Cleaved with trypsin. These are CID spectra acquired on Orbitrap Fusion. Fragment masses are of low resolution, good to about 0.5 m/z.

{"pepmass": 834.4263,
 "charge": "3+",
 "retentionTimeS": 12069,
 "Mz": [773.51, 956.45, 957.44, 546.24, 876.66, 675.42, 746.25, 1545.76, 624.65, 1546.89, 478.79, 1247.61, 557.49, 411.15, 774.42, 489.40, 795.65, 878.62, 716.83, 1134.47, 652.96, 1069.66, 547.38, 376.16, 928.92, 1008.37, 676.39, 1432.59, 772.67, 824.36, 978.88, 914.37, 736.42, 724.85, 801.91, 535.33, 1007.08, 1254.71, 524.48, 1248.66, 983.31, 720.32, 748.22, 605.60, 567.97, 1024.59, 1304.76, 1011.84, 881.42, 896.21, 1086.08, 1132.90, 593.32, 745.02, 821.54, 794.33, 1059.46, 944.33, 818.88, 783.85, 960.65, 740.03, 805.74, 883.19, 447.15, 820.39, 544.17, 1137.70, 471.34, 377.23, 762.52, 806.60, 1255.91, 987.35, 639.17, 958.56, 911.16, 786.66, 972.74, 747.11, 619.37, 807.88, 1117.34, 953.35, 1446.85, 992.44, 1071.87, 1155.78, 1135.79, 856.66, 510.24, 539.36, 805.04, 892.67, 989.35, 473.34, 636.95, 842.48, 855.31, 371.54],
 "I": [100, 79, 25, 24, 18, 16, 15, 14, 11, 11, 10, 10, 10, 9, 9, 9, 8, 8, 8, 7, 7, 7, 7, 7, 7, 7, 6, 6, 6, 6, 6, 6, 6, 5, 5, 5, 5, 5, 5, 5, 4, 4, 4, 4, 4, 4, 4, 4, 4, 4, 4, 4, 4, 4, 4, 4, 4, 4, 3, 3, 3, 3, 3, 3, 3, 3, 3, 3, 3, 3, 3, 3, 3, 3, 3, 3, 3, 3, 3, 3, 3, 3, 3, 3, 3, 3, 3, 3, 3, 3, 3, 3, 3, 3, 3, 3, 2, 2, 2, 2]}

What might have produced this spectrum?
(+229.16)-S(+79.97)LPLGVEELGQLPLAEGPC(+57.02)GR (prob. 0.99)

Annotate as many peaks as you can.
489.40 → y4
546.24 → y5
675.42 → y6
746.25 → y7
956.45 → y9
478.79 → y9++
1069.66 → y10
535.33 → y10++
1254.71 → y12
510.24 → b2
720.32 → b4
876.66 → b6
1134.47 → b8
1247.61 → b9
624.65 → b9++
1304.76 → b10
1432.59 → b11
1545.76 → b12
773.51 → b12++
547.38 → y5 isotope
676.39 → y6 isotope
747.11 → y7 isotope
957.44 → y9 isotope
1248.66 → b9 isotope
1255.91 → y12 isotope
1546.89 → b12 isotope

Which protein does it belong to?
Regulator of G-protein signaling 14 (Rgs14, P97492), residues 218 to 238.